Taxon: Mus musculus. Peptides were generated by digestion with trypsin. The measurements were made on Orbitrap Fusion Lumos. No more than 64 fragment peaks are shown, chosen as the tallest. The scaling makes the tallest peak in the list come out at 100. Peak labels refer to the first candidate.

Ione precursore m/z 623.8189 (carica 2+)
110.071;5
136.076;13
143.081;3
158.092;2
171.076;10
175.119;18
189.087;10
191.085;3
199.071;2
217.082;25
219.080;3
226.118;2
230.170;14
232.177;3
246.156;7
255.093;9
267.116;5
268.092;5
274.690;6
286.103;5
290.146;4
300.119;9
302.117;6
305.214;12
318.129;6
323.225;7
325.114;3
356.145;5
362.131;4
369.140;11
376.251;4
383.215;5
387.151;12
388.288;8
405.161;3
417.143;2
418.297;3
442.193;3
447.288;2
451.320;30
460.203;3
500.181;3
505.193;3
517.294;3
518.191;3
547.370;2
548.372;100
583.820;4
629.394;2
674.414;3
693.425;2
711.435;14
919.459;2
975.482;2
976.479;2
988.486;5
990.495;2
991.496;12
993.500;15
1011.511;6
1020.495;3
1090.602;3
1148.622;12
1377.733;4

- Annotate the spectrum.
  136.076: imm. Y, 189.087: a2+, 191.085: internal-SM-CO, 199.071: b2-H2O+, 217.082: b2+, 219.080: internal-SM, 300.119: b3-H2O+, 305.214: whole tag, 318.129: b3+, 387.151: b4-H2O+, 405.161: b4+, 451.320: y1+, 518.191: b5-H2O+, 548.372: y2+, 693.425: y3-H2O+, 711.435: y3+

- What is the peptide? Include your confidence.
  TDTSMYPK[TMTpro], 99%

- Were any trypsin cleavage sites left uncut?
  Missed sites: 0.

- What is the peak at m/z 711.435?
  The peak at m/z 711.435 is assigned to y3+, which represents the last 3 residues (YPK), charge 1+.

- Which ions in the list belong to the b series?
  b2, b3 and b4.

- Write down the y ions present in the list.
  y1, y2 and y3.